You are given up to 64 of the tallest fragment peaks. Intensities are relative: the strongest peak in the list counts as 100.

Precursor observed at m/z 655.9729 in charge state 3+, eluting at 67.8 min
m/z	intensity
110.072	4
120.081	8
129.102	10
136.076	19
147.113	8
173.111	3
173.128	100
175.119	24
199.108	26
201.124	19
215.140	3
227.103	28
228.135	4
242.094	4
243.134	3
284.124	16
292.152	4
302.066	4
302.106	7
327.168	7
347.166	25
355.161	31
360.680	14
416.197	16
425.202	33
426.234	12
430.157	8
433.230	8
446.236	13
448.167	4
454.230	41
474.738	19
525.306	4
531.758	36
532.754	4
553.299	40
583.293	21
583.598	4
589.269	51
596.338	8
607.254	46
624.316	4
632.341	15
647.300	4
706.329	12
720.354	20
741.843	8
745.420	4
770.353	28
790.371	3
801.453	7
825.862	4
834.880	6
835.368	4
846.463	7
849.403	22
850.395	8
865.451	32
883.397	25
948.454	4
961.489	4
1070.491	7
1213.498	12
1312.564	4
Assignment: SIPEGAVVC(+47.98)NVEHHVGDR 90%
Mods: trioxidation on C9 | Theoretical neutral mass: 1964.9010 Da | Error: -2.1 ppm | Cleavages seen: 15 of 17 | Protein: Large ribosomal subunit protein uL2z (RPL8A, P46286)
Ion assignments: imm H (110.07), a2 (173.13), y1 (175.12), PE-CO internal (199.11), b2 (201.12), PE internal (227.10), GAV internal (228.14), PEG internal (284.12), y5++ (292.15), y3 (347.17), PEGA internal (355.16), y6++ (360.68), y7-H2O++ (416.20), y7++ (425.20), y4 (446.24), PEGAV internal (454.23), y8++ (474.74), y9++ (531.76), PEGAVV internal (553.30), y5 (583.29), y16+++ (589.27), y10++ (607.25), y12++ (706.33), y6 (720.35), y13++ (741.84), y14++ (770.35), y15-H2O++ (825.86), y15++ (834.88), y7 (849.40), y16++ (883.40), y8 (948.45), y10 (1213.50), y11 (1312.56)

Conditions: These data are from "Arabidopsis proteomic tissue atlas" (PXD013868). Species sampled: Arabidopsis thaliana. The sample: strain: Columbia-0; genotype: wild type. Peptides were produced with trypsin as the protease. Mass spectrometer Q Exactive HF, fragmentation HCD.